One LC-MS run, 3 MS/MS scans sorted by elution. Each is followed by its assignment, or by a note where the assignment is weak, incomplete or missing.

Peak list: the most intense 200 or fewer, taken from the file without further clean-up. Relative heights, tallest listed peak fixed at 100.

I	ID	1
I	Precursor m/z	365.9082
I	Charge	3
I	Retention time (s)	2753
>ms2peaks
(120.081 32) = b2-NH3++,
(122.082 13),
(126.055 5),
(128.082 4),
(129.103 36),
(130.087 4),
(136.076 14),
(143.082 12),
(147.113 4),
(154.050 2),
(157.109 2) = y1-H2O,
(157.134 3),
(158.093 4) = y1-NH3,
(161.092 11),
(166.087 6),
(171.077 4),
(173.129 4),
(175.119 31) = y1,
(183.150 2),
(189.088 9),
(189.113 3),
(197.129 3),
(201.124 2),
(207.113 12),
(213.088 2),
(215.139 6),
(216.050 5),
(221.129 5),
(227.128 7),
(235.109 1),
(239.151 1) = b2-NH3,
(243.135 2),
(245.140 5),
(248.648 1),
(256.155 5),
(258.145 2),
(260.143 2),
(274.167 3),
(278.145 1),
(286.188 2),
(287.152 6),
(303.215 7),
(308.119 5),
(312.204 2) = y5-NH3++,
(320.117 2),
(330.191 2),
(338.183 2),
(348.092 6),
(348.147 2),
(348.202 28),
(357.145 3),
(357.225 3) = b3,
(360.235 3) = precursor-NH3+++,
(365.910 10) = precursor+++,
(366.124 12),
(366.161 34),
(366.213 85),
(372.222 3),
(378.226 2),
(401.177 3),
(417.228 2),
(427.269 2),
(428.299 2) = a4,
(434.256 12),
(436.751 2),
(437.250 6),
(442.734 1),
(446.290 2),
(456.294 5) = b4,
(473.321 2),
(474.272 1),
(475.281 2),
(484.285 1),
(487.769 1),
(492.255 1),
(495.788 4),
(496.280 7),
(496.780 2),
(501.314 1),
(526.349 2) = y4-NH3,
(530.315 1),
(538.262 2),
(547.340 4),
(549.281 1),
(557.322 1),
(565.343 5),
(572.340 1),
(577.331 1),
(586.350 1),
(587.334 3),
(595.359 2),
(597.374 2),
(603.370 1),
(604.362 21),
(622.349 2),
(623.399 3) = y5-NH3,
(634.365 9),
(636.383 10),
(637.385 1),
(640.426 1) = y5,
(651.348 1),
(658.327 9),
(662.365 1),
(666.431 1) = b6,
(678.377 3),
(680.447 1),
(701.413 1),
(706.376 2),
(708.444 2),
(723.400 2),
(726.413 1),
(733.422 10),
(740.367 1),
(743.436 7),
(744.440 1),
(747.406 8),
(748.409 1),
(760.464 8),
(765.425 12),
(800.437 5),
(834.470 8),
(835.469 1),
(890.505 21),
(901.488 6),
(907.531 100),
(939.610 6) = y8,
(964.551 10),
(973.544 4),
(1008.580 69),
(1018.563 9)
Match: RVTVPLVRR
Estimated confidence: medium
Could also be: none in contention

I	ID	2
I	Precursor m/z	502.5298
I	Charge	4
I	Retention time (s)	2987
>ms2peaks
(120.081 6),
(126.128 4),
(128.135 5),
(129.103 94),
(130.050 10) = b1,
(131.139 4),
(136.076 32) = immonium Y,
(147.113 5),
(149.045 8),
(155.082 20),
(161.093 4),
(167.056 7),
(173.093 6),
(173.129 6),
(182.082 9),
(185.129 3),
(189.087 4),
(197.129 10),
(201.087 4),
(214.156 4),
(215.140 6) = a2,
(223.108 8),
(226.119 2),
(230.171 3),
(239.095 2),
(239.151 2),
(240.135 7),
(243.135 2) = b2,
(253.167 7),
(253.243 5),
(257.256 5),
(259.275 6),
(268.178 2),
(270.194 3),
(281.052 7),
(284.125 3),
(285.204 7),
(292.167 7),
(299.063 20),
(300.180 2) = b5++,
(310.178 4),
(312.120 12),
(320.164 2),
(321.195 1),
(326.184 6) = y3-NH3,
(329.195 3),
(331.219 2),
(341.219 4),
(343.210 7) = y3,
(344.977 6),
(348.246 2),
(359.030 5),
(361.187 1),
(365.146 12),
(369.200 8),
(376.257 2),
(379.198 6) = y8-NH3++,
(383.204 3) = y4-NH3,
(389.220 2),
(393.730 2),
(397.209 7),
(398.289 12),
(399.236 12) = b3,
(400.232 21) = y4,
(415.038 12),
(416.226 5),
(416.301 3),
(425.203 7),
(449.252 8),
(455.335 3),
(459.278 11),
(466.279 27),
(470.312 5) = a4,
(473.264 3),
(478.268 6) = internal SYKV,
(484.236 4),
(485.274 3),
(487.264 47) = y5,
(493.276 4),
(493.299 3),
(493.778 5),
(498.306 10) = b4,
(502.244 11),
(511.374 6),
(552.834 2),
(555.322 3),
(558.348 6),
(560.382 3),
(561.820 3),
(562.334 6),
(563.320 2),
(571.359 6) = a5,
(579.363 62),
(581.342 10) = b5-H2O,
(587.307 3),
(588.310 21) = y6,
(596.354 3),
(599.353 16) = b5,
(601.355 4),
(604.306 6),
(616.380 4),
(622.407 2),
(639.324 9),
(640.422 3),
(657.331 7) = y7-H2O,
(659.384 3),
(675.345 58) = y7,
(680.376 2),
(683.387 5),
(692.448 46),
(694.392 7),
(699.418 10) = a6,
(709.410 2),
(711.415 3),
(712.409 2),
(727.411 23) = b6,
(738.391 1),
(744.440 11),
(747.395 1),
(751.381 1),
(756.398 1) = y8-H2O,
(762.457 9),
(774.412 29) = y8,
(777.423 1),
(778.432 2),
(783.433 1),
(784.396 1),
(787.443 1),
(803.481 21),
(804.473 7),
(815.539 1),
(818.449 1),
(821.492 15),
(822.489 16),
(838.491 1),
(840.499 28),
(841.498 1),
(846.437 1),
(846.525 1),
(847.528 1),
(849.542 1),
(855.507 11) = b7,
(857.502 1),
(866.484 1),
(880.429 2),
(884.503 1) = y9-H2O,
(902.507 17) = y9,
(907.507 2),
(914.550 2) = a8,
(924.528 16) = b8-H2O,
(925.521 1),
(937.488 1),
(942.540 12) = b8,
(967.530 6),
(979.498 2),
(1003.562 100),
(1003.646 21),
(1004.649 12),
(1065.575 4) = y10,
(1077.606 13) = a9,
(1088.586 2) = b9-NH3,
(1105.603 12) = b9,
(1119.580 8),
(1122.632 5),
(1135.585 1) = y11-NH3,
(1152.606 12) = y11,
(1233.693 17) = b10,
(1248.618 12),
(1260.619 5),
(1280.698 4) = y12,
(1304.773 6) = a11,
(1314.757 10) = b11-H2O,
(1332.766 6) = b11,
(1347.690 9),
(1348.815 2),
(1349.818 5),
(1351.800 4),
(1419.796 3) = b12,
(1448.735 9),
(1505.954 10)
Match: [+42.0106]-SIRVTQKSYKVSTSGPRA
Estimated confidence: high
Could also be: none in contention
Mods: acetylation on the N-terminus
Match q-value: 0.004
Protein match: Keratin, type II cytoskeletal 8 (KRT8, P05787)
Order taken from the database: P16-A18

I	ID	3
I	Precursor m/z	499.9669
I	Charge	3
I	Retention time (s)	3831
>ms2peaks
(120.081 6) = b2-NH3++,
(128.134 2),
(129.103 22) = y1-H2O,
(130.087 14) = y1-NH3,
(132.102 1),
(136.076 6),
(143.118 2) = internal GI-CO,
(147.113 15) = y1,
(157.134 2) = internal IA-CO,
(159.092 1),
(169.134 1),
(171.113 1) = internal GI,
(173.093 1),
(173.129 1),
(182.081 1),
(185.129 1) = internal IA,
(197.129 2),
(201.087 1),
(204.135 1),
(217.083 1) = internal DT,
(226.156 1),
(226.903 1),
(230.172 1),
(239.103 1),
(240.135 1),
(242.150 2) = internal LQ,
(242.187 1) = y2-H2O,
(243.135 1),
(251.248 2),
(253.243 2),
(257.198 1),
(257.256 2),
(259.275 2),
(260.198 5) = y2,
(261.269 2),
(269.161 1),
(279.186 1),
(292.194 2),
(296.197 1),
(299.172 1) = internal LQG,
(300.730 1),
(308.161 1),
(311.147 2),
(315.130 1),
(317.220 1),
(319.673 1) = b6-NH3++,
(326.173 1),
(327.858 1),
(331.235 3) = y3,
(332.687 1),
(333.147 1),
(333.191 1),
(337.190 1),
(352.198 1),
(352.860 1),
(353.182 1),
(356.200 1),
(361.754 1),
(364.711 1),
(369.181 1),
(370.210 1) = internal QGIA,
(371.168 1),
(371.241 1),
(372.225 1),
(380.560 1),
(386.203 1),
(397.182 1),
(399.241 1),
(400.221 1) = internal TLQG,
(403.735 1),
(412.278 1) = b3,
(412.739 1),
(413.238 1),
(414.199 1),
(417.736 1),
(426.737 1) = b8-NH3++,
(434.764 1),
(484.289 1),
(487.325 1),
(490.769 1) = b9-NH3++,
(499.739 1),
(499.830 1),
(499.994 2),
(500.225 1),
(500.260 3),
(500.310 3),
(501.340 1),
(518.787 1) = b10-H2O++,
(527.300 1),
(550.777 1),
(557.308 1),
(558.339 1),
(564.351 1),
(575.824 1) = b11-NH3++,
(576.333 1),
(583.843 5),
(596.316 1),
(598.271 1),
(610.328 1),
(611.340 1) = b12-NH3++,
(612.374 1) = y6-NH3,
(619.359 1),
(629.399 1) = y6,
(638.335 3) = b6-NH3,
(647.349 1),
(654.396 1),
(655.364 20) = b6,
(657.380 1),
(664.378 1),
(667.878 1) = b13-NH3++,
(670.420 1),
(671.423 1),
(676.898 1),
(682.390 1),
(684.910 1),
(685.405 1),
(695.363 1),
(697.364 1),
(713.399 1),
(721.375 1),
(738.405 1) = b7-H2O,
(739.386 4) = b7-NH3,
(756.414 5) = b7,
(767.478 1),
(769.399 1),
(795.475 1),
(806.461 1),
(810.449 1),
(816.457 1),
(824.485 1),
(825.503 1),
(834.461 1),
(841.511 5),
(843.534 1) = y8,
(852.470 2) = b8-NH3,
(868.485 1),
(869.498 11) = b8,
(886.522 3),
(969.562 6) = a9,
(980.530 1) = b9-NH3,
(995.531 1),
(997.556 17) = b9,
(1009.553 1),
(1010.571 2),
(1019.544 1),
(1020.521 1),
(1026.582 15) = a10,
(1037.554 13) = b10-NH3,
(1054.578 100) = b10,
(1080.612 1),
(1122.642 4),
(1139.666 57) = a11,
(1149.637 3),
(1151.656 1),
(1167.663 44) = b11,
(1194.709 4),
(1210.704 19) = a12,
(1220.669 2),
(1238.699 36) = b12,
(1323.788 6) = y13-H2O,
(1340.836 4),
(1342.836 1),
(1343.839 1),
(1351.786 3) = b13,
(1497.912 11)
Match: RVRAGDTLQGIALK
Estimated confidence: high
Could also be: none in contention
Mods: none
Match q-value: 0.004
Protein match: LysM and putative peptidoglycan-binding domain-containing protein 2 (LYSMD2, Q8IV50)
Order taken from the database: R1-R3, A4-D6

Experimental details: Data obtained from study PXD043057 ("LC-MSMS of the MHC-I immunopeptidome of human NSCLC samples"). The sample analysed here came from Homo sapiens. Experimental condition: material: lung tumor tissue; clinical group: non-small cell lung carcinoma; extract: MHC class I immunoprecipitation (W6/32), eluted peptides. Keep in mind that nobody digested this sample with a protease before measuring it. MS used: orbitrap.